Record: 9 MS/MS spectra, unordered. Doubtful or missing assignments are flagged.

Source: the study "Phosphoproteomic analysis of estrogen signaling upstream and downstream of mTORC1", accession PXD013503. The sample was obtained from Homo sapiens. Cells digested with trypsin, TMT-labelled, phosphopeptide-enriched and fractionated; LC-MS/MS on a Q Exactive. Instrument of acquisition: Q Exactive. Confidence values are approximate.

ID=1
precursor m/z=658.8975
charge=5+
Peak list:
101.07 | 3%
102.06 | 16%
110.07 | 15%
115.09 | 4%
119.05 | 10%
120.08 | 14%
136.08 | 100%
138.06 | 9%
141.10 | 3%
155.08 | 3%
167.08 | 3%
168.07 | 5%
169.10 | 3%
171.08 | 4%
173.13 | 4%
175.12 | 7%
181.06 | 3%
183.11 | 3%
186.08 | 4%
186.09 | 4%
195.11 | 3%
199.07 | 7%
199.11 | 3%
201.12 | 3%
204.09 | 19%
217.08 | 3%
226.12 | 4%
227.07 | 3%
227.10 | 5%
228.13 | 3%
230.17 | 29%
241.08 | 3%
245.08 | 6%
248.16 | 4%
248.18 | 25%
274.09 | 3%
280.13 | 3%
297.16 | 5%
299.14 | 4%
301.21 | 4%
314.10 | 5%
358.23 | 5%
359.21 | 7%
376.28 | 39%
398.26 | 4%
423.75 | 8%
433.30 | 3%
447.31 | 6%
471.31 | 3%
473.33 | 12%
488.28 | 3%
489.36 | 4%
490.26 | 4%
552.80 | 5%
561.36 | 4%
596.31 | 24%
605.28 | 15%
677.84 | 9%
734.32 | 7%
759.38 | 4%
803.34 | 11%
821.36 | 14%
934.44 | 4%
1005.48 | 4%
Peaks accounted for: 102.06: immonium E | 136.08: immonium Y | 173.13: SL-CO internal | 183.11: SL-H2O internal | 186.09: AN internal | 199.07: ES-H2O internal | 201.12: SL internal | 217.08: ES internal | 227.07: DE-H2O internal | 228.13: NL internal | 230.17: cleaved tag | 245.08: DE internal | 359.21: b1+ | 376.28: y1+ | 423.75: y5++ | 447.31: y2+ | 488.28: y6++ | 490.26: b2+ | 552.80: y7++ | 561.36: y3+ | 596.31: y8++ | 605.28: b3+ | 677.84: y9++ | 734.32: b4+ | 759.38: y10++ | 803.34: b5-H2O+ | 821.36: b5+ | 934.44: b6+ | 1005.48: b7+
Best hit: (tmt)-EMDESLANLS(ph)EDEYYSEEERNAK(tmt) as its M+1 isotope - 95%
Modifications: a TMT 6/10/11-plex tag on the N-terminus, phosphorylation on S10 and a TMT 6/10/11-plex tag on K23
Backbone bonds with an ion: 16 of 22

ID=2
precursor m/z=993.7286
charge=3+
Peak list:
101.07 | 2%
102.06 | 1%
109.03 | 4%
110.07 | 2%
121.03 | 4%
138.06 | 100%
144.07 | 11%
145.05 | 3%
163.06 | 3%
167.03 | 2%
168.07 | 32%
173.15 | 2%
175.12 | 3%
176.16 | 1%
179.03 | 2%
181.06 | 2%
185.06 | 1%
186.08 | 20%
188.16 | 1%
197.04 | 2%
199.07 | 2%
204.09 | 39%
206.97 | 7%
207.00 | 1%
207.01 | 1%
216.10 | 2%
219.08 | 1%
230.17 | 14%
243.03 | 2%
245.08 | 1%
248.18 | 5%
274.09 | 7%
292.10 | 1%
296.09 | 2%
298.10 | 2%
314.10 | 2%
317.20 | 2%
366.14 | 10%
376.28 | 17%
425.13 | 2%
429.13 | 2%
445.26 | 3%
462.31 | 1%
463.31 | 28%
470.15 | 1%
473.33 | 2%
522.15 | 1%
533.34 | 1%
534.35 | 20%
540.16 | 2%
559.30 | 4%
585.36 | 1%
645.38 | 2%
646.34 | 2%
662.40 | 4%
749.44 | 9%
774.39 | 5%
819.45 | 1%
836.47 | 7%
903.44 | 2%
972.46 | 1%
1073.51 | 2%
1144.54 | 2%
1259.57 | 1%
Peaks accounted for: 101.07: immonium Q | 102.06: immonium E | 230.17: cleaved tag | 317.20: b1+ | 376.28: y1+ | 445.26: b2+ | 463.31: y2+ | 534.35: y3+ | 559.30: b3+ | 645.38: y4-NH3+ | 646.34: b4+ | 662.40: y4+ | 749.44: y5+ | 774.39: b5+ | 819.45: y6-NH3+ | 836.47: y6+ | 903.44: b6+ | 972.46: b7-H3PO4+ | 1073.51: b8-H3PO4+ | 1144.54: b9-H3PO4+ | 1259.57: b10-H3PO4+
Best hit: (tmt)-SQNSQES(ph)TADES(ph)EDDMSSQASK(tmt) - 75%; alternatively (tmt)-SQNSQEST(ph)ADES(ph)EDDMSSQASK(tmt) - 20%
Positional isomers that this scan does not fully resolve.

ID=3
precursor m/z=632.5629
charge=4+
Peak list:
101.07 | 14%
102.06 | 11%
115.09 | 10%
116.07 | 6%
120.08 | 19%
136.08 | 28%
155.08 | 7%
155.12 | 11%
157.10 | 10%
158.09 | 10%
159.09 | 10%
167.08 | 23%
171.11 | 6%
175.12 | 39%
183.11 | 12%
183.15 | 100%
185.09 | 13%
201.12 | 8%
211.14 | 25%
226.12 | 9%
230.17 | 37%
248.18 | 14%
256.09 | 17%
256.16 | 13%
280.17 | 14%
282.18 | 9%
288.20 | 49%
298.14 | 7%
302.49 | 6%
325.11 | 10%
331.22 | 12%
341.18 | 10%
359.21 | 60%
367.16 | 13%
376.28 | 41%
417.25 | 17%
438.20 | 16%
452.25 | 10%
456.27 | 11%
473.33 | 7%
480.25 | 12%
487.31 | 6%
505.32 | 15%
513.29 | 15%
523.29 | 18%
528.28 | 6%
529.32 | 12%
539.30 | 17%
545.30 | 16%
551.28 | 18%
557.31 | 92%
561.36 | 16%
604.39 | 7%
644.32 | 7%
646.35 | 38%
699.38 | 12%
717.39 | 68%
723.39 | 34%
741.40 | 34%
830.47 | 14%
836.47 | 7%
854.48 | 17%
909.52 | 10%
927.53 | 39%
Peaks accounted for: 101.07: immonium Q | 102.06: immonium E | 157.10: PS-CO internal | 158.09: y1-NH3+ | 167.08: PS-H2O internal | 175.12: y1+ | 183.11: SI-H2O internal | 183.15: LP-CO internal | 185.09: PS internal | 201.12: SI internal | 211.14: LP internal | 230.17: cleaved tag | 282.18: PIA internal | 288.20: y2+ | 331.22: a1+ | 359.21: b1+ | 417.25: y3+ | 456.27: b2+ | 528.28: y4-NH3+ | 529.32: a3+ | 539.30: b3-H2O+ | 545.30: y4+ | 557.31: b3+ | 646.35: y5+ | 699.38: y6-H2O+ | 717.39: y6+ | 723.39: b5-H2O+ | 741.40: b5+ | 830.47: y7+ | 836.47: b6-H2O+ | 854.48: b6+ | 909.52: y8-H2O+ | 927.53: y8+
Best hit: (tmt)-EPTPSIAS(ph)DIS(ph)LPIATQELR - 95%
Modifications: a TMT 6/10/11-plex tag on the N-terminus, phosphorylation on S8 and phosphorylation on S11
Precursor error: +0.1 ppm
Backbone bonds with an ion: 13 of 19

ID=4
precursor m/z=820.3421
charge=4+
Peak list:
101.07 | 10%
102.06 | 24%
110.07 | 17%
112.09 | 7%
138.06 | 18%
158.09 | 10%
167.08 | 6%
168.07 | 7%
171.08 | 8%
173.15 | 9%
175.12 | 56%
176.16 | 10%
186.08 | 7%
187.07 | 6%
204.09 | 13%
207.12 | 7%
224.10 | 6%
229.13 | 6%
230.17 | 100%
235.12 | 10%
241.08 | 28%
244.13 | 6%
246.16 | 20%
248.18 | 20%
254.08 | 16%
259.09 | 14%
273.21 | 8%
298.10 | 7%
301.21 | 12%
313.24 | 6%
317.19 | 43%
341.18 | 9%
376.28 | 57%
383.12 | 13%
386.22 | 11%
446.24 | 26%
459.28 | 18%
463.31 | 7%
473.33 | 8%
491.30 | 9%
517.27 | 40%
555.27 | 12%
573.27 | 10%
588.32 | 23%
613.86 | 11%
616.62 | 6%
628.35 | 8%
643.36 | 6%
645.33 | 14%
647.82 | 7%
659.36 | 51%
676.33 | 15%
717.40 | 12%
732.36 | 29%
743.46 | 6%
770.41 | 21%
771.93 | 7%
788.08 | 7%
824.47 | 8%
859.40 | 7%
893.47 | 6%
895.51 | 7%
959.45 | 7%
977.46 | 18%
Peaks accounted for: -
Best hit: unknown

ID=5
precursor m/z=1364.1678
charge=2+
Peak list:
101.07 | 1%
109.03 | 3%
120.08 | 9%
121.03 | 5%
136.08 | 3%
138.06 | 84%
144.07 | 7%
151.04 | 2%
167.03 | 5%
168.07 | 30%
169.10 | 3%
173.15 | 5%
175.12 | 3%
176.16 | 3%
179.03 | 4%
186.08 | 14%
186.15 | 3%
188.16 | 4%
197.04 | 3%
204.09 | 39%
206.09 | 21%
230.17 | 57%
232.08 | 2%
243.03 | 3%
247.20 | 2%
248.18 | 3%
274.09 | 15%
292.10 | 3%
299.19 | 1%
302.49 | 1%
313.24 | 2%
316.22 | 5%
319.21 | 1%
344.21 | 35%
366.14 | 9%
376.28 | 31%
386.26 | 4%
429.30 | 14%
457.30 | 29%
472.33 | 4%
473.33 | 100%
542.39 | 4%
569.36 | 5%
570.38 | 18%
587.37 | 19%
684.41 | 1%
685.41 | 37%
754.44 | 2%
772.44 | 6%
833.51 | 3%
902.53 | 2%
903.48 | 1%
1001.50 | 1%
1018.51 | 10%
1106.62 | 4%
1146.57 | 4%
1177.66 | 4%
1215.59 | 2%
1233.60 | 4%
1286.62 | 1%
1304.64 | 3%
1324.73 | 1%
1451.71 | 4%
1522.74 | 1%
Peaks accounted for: 101.07: immonium Q | 120.08: immonium F | 230.17: cleaved tag | 316.22: a1+ | 344.21: b1+ | 376.28: y1+ | 429.30: a2+ | 457.30: b2+ | 473.33: y2+ | 542.39: a3+ | 569.36: y3-H2O+ | 570.38: b3+ | 587.37: y3+ | 685.41: b4+ | 754.44: b5-H2O+ | 772.44: b5+ | 833.51: y5+ | 902.53: y6-H3PO4+ | 903.48: b6+ | 1018.51: b7+ | 1106.62: y8-H3PO4+ | 1146.57: b8+ | 1177.66: y9-H3PO4+ | 1215.59: b9-H2O+ | 1233.60: b9+ | 1286.62: b10-H2O+ | 1304.64: b10+ | 1324.73: y10-H3PO4+ | 1451.71: b11+ | 1522.74: b12+
Best hit: (tmt)-NLIDSMDQSAFAGFS(ph)FVNPK(tmt) as its M+1 isotope - 99%
Modifications: a TMT 6/10/11-plex tag on the N-terminus, phosphorylation on S15 and a TMT 6/10/11-plex tag on K20
Backbone bonds with an ion: 16 of 19

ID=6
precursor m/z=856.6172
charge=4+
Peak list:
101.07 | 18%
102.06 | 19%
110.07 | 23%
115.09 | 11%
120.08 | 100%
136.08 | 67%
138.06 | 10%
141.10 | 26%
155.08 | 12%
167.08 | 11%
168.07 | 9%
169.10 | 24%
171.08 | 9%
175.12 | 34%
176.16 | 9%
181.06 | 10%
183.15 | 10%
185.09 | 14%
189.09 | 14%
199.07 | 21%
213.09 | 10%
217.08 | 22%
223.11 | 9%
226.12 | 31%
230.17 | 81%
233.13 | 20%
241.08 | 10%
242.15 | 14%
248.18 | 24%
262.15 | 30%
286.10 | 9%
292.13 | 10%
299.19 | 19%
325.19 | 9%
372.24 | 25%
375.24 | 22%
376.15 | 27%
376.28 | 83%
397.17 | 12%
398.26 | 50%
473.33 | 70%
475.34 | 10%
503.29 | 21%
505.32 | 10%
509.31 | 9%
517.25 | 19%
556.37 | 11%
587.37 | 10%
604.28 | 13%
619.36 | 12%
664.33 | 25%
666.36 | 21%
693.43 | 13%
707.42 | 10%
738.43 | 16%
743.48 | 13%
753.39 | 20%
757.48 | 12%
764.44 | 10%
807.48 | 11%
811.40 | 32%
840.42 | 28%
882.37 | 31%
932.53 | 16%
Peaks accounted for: -
Best hit: unidentified

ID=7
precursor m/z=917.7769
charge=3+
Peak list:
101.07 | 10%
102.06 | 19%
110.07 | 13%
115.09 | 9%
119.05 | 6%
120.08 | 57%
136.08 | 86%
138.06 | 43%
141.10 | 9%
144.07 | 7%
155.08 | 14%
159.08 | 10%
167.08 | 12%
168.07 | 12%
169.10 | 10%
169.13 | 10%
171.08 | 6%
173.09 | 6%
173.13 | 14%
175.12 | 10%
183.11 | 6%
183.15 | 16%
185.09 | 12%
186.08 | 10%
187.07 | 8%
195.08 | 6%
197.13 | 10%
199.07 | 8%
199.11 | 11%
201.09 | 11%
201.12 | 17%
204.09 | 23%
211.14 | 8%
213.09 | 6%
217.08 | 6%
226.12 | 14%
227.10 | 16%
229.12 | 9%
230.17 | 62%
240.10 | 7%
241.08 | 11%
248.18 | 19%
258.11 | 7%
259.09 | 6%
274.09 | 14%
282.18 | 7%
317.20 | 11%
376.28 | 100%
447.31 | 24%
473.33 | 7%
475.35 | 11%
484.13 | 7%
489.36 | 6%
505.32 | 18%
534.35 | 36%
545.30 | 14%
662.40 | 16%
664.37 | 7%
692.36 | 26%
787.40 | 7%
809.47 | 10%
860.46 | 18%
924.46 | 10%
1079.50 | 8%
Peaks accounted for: -
Best hit: none found

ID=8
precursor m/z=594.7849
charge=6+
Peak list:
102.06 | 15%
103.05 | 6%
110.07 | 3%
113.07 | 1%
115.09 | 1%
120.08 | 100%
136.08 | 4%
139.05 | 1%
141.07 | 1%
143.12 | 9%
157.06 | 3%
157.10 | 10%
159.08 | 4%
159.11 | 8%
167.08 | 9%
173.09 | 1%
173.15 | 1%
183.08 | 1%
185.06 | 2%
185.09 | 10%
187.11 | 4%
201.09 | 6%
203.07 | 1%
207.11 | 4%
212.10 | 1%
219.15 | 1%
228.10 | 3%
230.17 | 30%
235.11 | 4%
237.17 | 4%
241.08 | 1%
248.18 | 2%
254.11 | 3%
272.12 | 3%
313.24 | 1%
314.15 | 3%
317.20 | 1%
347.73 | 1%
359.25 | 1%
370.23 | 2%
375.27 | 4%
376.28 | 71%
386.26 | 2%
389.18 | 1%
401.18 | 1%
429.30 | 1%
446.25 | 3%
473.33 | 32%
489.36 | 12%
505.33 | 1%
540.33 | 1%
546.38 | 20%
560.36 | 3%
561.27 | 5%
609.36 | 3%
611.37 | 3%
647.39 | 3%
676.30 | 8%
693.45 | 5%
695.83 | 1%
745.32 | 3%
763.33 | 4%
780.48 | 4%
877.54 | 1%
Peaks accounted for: -
Best hit: unassigned

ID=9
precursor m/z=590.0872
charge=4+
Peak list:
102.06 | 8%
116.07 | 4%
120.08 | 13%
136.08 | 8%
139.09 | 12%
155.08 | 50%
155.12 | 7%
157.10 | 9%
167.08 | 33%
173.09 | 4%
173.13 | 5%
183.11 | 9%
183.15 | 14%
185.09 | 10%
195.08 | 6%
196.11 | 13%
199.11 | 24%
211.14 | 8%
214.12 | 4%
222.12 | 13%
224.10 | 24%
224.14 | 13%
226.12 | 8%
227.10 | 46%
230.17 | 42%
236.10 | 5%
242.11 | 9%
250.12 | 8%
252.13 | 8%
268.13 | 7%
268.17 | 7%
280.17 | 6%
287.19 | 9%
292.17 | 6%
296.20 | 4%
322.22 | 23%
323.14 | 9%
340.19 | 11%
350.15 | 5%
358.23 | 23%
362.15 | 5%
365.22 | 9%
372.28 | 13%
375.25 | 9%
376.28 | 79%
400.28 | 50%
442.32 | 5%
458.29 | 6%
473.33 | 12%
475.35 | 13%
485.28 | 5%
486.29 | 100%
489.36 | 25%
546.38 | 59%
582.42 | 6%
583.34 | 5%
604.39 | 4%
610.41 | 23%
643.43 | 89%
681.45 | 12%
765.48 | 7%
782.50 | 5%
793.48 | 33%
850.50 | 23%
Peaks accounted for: 155.08: GP internal | 157.10: PS-CO internal | 167.08: PS-H2O internal | 183.15: PL-CO internal | 185.09: PS internal | 211.14: PL internal | 224.10: GPS-H2O internal | 226.12: QP internal | 230.17: cleaved tag | 242.11: GPS internal | 268.17: PLG internal | 322.22: y4++ | 358.23: b1+ | 365.22: PPLG internal | 376.28: y1+ | 458.29: a2+ | 486.29: b2+ | 489.36: y2+ | 546.38: y3+ | 583.34: b3+ | 643.43: y4+ | 765.48: a5+ | 793.48: b5+ | 850.50: b6+
Best hit: (tmt)-QQPPLGPSS(ph)SLLSLPGLK(tmt) - 25%; alternatively (tmt)-QQPPLGPSSS(ph)LLSLPGLK(tmt) - 25%; alternatively (tmt)-QQPPLGPSSSLLS(ph)LPGLK(tmt) - 25%; alternatively (tmt)-QQPPLGPS(ph)SSLLSLPGLK(tmt) - 20%
Positional isomers that this scan does not fully resolve.